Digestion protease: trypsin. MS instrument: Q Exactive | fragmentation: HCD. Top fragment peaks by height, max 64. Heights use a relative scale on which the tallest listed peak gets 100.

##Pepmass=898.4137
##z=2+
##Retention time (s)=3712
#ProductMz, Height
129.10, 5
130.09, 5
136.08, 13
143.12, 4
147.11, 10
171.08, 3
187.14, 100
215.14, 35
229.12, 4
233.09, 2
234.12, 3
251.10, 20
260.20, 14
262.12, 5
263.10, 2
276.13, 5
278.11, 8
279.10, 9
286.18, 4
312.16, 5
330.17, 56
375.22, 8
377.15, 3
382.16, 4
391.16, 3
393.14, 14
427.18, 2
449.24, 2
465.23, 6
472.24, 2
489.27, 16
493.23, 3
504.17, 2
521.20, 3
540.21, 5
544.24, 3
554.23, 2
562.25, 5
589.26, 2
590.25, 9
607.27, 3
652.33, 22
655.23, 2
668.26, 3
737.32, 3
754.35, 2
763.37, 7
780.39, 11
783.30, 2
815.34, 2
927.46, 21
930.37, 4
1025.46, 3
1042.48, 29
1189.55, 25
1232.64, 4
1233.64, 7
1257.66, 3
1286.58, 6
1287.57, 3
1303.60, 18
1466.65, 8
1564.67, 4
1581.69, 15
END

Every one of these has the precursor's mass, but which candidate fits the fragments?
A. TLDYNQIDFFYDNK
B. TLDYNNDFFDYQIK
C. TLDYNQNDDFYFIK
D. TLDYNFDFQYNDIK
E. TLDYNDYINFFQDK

Pick D, TLDYNFDFQYNDIK. Counting the matched b and y ions gives 9 for A, 10 for B, 10 for C, 17 for D and 9 for E.

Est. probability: 99%
Annotated peaks:
- y1-H2O, 129.10
- y1-NH3, 130.09
- Imm-Y, 136.08
- y1, 147.11
- a2, 187.14
- b2, 215.14
- int LD, 229.12
- int NF-CO, 234.12
- int DY-CO, 251.10
- y2, 260.20
- int NF, 262.12
- int FD, 263.10
- int FQ, 276.13
- int YN, 278.11
- int DY, 279.10
- b3-H2O, 312.16
- b3, 330.17
- y3, 375.22
- int NFD, 377.15
- int DFQ, 391.16
- int DYN, 393.14
- a4, 465.23
- y4-NH3, 472.24
- y4, 489.27
- b4, 493.23
- int QYND, 521.20
- int DYNF, 540.21
- b5-H2O, 589.26
- b5-NH3, 590.25
- b5, 607.27
- y5, 652.33
- b6-NH3, 737.32
- b6, 754.35
- y6-NH3, 763.37
- y6, 780.39
- y7, 927.46
- y8-NH3, 1025.46
- y8, 1042.48
- y9, 1189.55
- y10-NH3, 1286.58
- y10, 1303.60
- y11, 1466.65
- y12-NH3, 1564.67
- y12, 1581.69